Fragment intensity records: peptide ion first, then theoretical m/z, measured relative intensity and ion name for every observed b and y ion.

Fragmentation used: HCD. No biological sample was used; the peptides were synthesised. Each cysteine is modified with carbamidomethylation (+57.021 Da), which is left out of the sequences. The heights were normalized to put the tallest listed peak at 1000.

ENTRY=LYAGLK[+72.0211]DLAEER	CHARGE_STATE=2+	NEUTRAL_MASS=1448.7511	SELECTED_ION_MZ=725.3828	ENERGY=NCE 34
m/z (Th)	I	label
175.119	150	y1
277.155	467	b2
304.162	215	y2
348.192	59	b3
405.213	63	b4
433.204	110	y3
466.738	90	y7²⁺
504.241	171	y4
518.297	14	b5
523.280	42	y8²⁺
587.309	34	y10²⁺
617.325	387	y5
668.841	16	y11²⁺
732.352	678	y6
833.440	11	b7
932.468	703	y7
1045.552	189	y8
1102.574	752	y9
1173.611	1000	y10
1336.674	92	y11

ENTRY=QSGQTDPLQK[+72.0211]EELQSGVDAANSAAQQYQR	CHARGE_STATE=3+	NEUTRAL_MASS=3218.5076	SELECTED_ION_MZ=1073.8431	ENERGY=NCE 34
m/z (Th)	I	label
175.119	490	y1
216.098	157	b2
273.119	268	b3
303.178	275	y2
401.178	109	b4
466.241	372	y3
502.226	71	b5
594.299	401	y4
617.253	322	b6
707.328	57	b12²⁺
722.358	433	y5
793.395	616	y6
827.389	255	b8
847.398	96	y16²⁺
864.432	461	y7
951.464	469	y8
955.448	280	b9
1065.507	1000	y9
1136.544	822	y10
1155.564	189	b10
1207.581	600	y11
1284.607	60	b11
1322.608	710	y12
1413.649	94	b12
1421.677	183	y13
1478.698	262	y14
1526.733	62	b13
1565.730	314	y15

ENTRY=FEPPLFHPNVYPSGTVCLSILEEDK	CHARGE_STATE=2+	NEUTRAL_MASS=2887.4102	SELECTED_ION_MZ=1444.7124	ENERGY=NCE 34
m/z (Th)	I	label
147.113	697	y1
262.140	1000	y2
277.118	380	b2
391.182	377	y3
471.224	190	b4
520.225	621	y4
633.309	671	y5
731.376	304	b6
746.393	319	y6
833.425	420	y7
868.435	760	b7
946.509	329	y8
1106.540	309	y9
1341.663	253	b11
1363.677	184	y12
1547.762	391	y14

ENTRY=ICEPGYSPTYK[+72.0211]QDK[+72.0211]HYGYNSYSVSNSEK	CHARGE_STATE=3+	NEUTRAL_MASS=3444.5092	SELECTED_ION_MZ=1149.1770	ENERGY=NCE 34
m/z (Th)	I	label
147.113	209	y1
276.155	126	y2
363.187	280	y3
477.230	304	y4
564.262	1000	y5
663.331	241	y6
750.363	497	y7
913.426	175	y8
1000.458	265	y9
1114.501	251	y10
1320.098	315	y21²⁺
1334.586	374	y12
1363.615	319	y22²⁺
1368.614	244	b11
1497.649	351	y13
1522.183	162	y25²⁺
1542.172	108	b25²⁺
1634.708	160	y14
1834.824	127	y15

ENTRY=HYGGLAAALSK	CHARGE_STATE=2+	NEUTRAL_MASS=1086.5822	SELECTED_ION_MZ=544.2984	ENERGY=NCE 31
m/z (Th)	I	label
147.113	779	y1
234.145	814	y2
300.150	82	b6²⁺
301.130	1000	b2
335.669	217	b7²⁺
337.216	21	y7²⁺
347.229	255	y3
358.151	71	b3
418.266	142	y4
427.730	22	b9²⁺
471.246	67	b10²⁺
489.303	96	y5
528.257	126	b5
560.340	144	y6
670.331	260	b7
673.424	51	y7
730.446	153	y8
741.368	665	b8
787.467	937	y9
854.452	146	b9
941.484	165	b10
950.531	563	y10

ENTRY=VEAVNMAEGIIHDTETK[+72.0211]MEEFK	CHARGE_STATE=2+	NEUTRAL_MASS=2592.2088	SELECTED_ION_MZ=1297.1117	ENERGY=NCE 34
m/z (Th)	I	label
147.113	259	y1
229.118	919	b2
294.181	390	y2
300.155	1000	b3
399.224	106	b4
423.224	128	y3
513.267	108	b5
552.266	178	y4
644.307	74	b6
683.307	230	y5
715.344	54	b7
733.827	43	y11²⁺
844.387	45	b8
883.423	126	y6
901.408	53	b9
984.471	143	y7
1113.513	78	y8
1214.561	156	y9
1329.588	213	y10
1466.647	279	y11
1480.710	50	b14
1579.731	128	y12
1692.815	77	y13
1749.836	84	y14
1949.916	40	y16

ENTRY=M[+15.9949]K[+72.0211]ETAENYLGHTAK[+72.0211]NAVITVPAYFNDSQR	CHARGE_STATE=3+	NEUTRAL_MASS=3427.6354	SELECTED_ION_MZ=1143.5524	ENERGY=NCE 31
m/z (Th)	I	label
175.119	93	y1
303.178	73	y2
310.143	11	y5²⁺
325.147	10	b5²⁺
348.159	157	b2
390.210	80	y3
477.201	54	b3
505.237	32	y4
549.254	129	y9²⁺
578.249	49	b4
598.788	10	y10²⁺
619.279	39	y5
649.286	34	b5
732.327	19	b12²⁺
766.348	46	y6
778.329	18	b6
867.904	32	b14²⁺
924.925	36	b15²⁺
960.444	203	b16²⁺
983.505	2	y17²⁺
1000.448	29	y8
1009.978	62	b17²⁺
1055.435	16	b8
1066.520	65	b18²⁺
1097.501	1000	y9
1102.558	12	y19²⁺
1117.044	27	b19²⁺
1131.069	4	y20²⁺
1168.519	15	b9
1196.569	146	y10
1215.104	4	b21²⁺
1297.617	204	y11
1326.164	11	y23²⁺
1362.599	4	b11
1390.686	48	y24²⁺
1405.689	15	b24²⁺
1410.701	128	y12
1426.204	5	y25²⁺
1509.770	32	y13
1563.740	3	b27²⁺
1580.807	2	y14
1627.769	3	b28²⁺
1734.800	16	b14
1894.966	8	y16

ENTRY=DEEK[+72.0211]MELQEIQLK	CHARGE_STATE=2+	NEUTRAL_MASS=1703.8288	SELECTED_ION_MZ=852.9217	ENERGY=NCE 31
m/z (Th)	I	label
147.113	1000	y1
245.077	926	b2
260.197	298	y2
374.119	438	b3
388.255	603	y3
474.205	123	b7²⁺
501.340	520	y4
574.235	469	b4
659.298	227	b10²⁺
666.366	72	y10²⁺
705.276	90	b5
758.441	294	y6
779.869	48	b12²⁺
834.319	91	b6
871.525	228	y7
947.403	34	b7
1000.567	312	y8
1131.608	309	y9
1317.588	54	b10
1460.766	61	y11

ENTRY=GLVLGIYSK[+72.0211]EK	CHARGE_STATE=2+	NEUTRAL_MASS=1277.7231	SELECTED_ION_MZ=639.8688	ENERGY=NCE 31
m/z (Th)	I	label
147.113	63	y1
171.113	636	b2
270.181	822	b3
276.155	60	y2
363.687	4	y5²⁺
383.265	61	b4
420.229	30	y6²⁺
440.287	66	b5
448.740	10	y7²⁺
476.271	127	y3
502.295	32	b9²⁺
505.282	26	y8²⁺
563.304	318	y4
716.434	24	b7
726.367	450	y5
839.451	181	y6
896.472	1000	y7
1009.556	475	y8
1108.625	63	y9

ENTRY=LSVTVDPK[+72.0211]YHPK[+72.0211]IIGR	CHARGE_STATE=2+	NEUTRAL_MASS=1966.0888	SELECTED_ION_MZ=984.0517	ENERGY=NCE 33
m/z (Th)	I	label
175.119	79	y1
201.123	216	b2
232.140	88	y2
300.192	69	b3
345.224	95	y3
401.239	100	b4
458.309	26	y4
628.362	49	y9²⁺
658.425	34	y5
676.888	795	y10²⁺
734.401	150	y11²⁺
755.477	583	y6
783.936	30	y12²⁺
834.459	65	y13²⁺
892.536	370	y7
927.510	39	y15²⁺
1055.600	238	y8
1212.626	68	b10
1255.716	79	y9
1352.769	1000	y10
1467.795	314	y11
1566.864	78	y12
1667.911	60	y13

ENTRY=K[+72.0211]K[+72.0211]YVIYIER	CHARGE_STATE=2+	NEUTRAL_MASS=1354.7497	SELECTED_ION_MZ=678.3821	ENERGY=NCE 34
m/z (Th)	I	label
175.119	540	y1
304.162	57	y2
401.239	238	b2
417.246	64	y3
564.303	209	b3
580.309	153	y4
663.371	52	b4
693.393	230	y5
792.461	285	y6
955.525	1000	y7
1155.641	224	y8

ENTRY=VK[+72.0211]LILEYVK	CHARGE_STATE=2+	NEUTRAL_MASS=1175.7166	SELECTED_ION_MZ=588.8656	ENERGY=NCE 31
m/z (Th)	I	label
147.113	430	y1
246.181	160	y2
300.192	985	b2
409.245	271	y3
413.276	372	b3
526.360	56	b4
538.287	185	y4
639.444	13	b5
651.371	295	y5
764.455	497	y6
768.487	34	b6
877.539	1000	y7
931.550	23	b7
1077.655	252	y8

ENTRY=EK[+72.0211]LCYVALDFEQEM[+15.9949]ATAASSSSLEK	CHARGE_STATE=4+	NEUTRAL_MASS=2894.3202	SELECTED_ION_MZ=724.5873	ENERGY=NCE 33
m/z (Th)	I	label
147.113	224	y1
276.155	165	y2
330.166	131	b2
443.250	219	b3
476.271	102	y4
563.304	200	y5
650.336	350	y6
737.368	701	y7
808.405	1000	y8
865.412	1000	b6
866.391	155	y16²⁺
879.442	661	y9
936.450	661	b7
980.490	507	y10
1051.527	225	y11
1198.562	245	y12
1227.046	245	y22²⁺
1327.605	136	y13